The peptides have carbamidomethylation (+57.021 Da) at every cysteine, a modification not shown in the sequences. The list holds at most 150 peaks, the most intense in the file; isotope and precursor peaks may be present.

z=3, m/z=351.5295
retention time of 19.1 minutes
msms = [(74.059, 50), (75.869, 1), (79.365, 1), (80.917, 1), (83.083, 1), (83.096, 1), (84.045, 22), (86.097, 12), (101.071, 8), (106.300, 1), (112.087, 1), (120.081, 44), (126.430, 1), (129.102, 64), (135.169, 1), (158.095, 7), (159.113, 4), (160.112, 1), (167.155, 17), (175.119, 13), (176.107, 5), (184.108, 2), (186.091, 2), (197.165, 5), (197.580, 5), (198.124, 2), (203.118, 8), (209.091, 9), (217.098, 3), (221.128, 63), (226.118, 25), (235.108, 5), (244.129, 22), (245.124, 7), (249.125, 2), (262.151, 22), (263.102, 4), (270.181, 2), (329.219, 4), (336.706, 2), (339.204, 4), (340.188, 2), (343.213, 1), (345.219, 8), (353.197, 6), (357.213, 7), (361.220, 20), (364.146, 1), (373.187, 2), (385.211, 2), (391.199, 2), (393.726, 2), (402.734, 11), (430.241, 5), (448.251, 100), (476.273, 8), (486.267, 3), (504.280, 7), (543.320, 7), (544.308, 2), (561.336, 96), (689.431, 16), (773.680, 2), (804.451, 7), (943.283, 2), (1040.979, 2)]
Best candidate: TFDKLSVSR
How sure: 0.99
Modifications: none
Share of listed intensity explained: 72%
Cleavages seen: 8 of 8
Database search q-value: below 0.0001
Protein: Uncharacterized protein (SMACR_02856, A0A8S8ZPR3)
Location: 64-72
Protein's organism: Sordaria macrospora
Measured neutral mass: 1051.567 Da
What each peak is:
mz,ion
175.119,y1+
262.151,y2+
361.220,y3+
448.251,y4+
561.336,y5+
689.431,y6+
345.219,y6++
804.451,y7+
402.734,y7++
476.273,y8++
249.125,b2+
364.146,b3+
158.095,y1-NH3+
245.124,y2-NH3+
343.213,y3-H2O+
430.241,y4-H2O+
543.320,y5-H2O+
544.308,y5-NH3+
336.706,y6-NH3++
393.726,y7-H2O++
74.059,a1+
221.128,a2+
235.108,int FD-CO
244.129,int DK
263.102,int FD
329.219,int KLS
357.213,int DKL
391.199,int FDK
504.280,int FDKL
86.097,immonium L/I
112.087,immonium R-NH3
120.081,immonium F

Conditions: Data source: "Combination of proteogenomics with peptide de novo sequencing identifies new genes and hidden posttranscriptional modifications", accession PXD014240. The origin of the sample is Sordaria macrospora. Experimental condition: strain: R19027 (wild type); genotype: wild type; genome: PRJNA391581; material: mycelium; time: 7 days; medium: BMM liquid medium; method: trypsin digestion, pH 8. Protein digestion was performed with trypsin.